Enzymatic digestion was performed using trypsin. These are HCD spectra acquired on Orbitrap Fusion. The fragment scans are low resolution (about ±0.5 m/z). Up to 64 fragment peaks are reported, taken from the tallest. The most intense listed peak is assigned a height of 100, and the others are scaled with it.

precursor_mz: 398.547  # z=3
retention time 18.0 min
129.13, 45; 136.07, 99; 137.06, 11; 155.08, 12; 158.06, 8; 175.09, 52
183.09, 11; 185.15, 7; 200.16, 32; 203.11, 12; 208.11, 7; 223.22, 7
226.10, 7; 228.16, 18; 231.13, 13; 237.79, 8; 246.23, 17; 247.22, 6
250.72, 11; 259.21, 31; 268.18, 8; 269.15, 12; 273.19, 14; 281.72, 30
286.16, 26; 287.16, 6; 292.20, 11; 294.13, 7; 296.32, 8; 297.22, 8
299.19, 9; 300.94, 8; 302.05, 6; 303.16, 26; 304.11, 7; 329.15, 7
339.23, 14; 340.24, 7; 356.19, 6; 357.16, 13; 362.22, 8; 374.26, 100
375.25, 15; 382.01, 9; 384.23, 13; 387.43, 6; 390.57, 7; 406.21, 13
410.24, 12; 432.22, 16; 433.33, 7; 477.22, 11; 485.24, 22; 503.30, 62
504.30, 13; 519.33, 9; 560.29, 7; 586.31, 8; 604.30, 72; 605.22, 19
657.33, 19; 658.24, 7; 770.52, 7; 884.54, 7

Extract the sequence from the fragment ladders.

The precursor ion (m/z 398.547, charge 3+) has a neutral mass of 1192.619 Da.

y fragments, read from the C-terminus, starting with one water and one proton (19.018):
y1 175.09: +156.07 = R
y2 303.16: +128.07 = K/Q
y3 374.26: +71.10 = A
y4 503.30: +129.04 = E
y5 604.30: +101.00 = T
Mass difference, last y ion to MH+: 589.33 = residues left unassigned

The b ions, taken from the N-terminus, build up from a proton (1.007):
b2 292.20: +291.19 = a gap (could be C(+57.02) + M, or K/Q + Y, in either order)
b3 406.21: +114.01 = N
b4 519.33: +113.12 = L/I

Given the precursor mass, the b ion at 519.33 and the y ion at 604.30 break bonds that are 71.00 apart: A

That gives (291.19 Da)NLATEA(K/Q)R; these steps do not settle the rest. Read L as L or I.

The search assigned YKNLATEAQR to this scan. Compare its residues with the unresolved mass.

YK accounts for the 291.19 gap (calc. 291.158).
Peptide mass: 1192.620 Da (calculated).

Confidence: near certain
Peak assignments: 136.07: immonium Y, 158.06: y1-NH3, 175.09: y1, 286.16: y2-NH3, 292.20: b2, 303.16: y2, 329.15: y6-H2O(2+), 356.19: y3-H2O, 357.16: y3-NH3, 374.26: y3, 375.25: y3 M+1, 406.21: b3, 485.24: y4-H2O, 503.30: y4, 504.30: y4 M+1, 519.33: b4, 586.31: y5-H2O, 604.30: y5, 605.22: y5 M+1, 657.33: y6-H2O, 658.24: y6-H2O M+1, 884.54: y8-H2O